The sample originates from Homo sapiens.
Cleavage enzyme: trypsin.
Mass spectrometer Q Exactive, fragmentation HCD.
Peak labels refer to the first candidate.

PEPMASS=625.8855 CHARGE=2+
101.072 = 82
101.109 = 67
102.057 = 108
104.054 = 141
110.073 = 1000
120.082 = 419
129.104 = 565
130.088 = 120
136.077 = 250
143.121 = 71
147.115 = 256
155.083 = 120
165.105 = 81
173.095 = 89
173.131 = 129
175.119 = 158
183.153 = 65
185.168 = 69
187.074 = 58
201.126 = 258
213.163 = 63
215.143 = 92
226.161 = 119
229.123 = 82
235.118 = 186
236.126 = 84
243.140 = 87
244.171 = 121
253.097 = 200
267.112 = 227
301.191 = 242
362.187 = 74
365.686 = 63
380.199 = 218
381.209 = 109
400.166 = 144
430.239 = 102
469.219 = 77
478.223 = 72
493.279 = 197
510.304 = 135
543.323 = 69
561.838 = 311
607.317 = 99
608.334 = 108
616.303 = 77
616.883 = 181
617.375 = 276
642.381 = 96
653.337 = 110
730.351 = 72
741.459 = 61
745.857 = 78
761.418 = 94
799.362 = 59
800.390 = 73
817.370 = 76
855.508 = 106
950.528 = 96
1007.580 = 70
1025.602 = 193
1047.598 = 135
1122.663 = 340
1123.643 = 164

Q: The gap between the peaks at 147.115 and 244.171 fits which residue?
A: gap=97.056; residue=proline (P); residue mass=97.053

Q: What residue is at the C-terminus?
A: That is lysine (K).

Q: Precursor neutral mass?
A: M = (m/z − 1.00728) × 2 = 1249.756 Da.

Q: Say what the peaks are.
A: 147.115 = y1 | 244.171 = y2 | 301.191 = y3 | 430.239 = y4 | 543.323 = y5 | 642.381 = y6 | 741.459 = y7 | 855.508 = y8 | 1025.602 = y10 | 1122.663 = y11 | 561.838 = y11^2+ | 226.161 = b2 | 510.304 = b5 | 1007.580 = b10 | 129.104 = y1-18 | 130.088 = y1-17 | 493.279 = b5-17 | 101.109 = a1 | 616.883 = prec-18^2+ | 617.375 = prec-17^2+ | 102.057 = imm E

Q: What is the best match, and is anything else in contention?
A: {"KPGLNVVLEGPK": "99%"}

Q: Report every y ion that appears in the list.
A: y1, y2, y3, y4, y5, y6, y7, y8, y10 and y11.

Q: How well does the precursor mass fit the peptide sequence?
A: Since the calculated m/z is 625.8770, the error works out to +13.6 ppm.